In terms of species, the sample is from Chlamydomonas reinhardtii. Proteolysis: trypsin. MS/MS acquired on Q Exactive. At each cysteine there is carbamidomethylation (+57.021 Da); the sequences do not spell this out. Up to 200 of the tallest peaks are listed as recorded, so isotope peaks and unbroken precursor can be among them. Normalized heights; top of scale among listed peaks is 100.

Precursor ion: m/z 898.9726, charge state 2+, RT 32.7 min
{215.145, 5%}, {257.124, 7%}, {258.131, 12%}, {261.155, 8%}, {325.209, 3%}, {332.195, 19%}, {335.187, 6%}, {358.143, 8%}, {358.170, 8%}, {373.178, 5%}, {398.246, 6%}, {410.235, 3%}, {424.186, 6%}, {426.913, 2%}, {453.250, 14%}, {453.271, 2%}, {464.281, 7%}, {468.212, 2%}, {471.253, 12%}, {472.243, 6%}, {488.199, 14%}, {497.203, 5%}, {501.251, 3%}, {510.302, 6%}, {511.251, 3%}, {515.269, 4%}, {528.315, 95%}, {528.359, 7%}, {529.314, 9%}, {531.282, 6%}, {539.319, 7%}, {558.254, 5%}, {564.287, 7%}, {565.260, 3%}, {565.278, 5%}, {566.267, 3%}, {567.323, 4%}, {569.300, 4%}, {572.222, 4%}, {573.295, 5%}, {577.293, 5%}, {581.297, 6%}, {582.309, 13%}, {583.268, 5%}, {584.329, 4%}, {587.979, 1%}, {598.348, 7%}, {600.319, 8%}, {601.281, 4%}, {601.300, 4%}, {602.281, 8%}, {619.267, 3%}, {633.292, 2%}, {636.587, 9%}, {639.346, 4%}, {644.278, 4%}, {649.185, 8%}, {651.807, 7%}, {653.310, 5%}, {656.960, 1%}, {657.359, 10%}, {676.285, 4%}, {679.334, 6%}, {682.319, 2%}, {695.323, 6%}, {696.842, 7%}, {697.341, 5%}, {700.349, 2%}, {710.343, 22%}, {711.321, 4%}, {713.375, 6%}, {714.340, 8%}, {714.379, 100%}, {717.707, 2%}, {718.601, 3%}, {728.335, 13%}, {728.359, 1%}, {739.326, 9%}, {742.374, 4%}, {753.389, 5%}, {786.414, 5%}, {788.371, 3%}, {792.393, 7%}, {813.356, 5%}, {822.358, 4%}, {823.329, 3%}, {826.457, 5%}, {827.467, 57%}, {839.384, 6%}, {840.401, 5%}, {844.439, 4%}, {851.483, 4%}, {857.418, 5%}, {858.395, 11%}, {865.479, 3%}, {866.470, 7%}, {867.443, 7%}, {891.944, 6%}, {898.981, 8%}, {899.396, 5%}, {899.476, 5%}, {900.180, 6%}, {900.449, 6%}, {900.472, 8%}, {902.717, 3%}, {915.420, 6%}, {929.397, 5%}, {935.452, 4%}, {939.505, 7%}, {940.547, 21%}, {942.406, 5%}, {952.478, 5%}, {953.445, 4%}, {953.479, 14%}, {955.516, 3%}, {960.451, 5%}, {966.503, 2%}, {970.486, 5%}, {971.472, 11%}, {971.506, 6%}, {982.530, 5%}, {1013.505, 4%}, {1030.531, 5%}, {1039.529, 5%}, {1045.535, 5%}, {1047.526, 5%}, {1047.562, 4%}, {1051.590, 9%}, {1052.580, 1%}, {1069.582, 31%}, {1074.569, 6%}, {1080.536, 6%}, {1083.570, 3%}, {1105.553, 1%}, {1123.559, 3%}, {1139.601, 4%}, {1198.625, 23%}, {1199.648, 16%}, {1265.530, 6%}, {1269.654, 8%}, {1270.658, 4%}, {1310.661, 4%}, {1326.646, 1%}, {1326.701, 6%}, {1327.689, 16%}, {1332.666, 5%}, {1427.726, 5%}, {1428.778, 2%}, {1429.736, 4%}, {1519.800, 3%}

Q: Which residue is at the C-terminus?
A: Lysine, K.

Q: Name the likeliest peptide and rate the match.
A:
#1 GAQLTQEELLGEPVAGGK 99%

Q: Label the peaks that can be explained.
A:
  714.379 y8
  528.315 y6
  827.467 y9
  1069.582 y11
  1198.625 y12
  710.343 b7-H2O
  940.547 y10
  332.195 y4
  488.199 internal-TQEE
  453.250 b5-H2O
  471.253 b5
  657.359 y7
  529.314 y6 isotope
  1051.590 y11-H2O
  261.155 y3
  1269.654 b12
  257.124 b3
  1326.701 y13
  472.243 internal-LTQE
  581.297 b6-H2O
  839.384 b8-H2O
  1427.726 y14
  857.418 b8
  952.478 b9-H2O
  970.486 b9
  953.445 b9-NH3
  711.321 b7-NH3
  1270.658 b12 isotope
  639.346 y7-H2O
  1083.570 b10
  1123.559 b11-NH3
  1052.580 y11-NH3
  728.359 b7

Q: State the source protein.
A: YdbS-like PH domain-containing protein (CHLRE_08g358540v5, A0A2K3DG80), residues 223 to 240.

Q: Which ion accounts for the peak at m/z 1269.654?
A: Identity of m/z 1269.654: b12 - the first 12 residues (GAQLTQEELLGE), charge 1+.

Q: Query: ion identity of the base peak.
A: Ion: y8. m/z: 714.379. Corresponds to the last 8 residues (GEPVAGGK), charge 1+.

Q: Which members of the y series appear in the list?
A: y3, y4, y6, y7, y8, y9, y10, y11, y12, y13 and y14.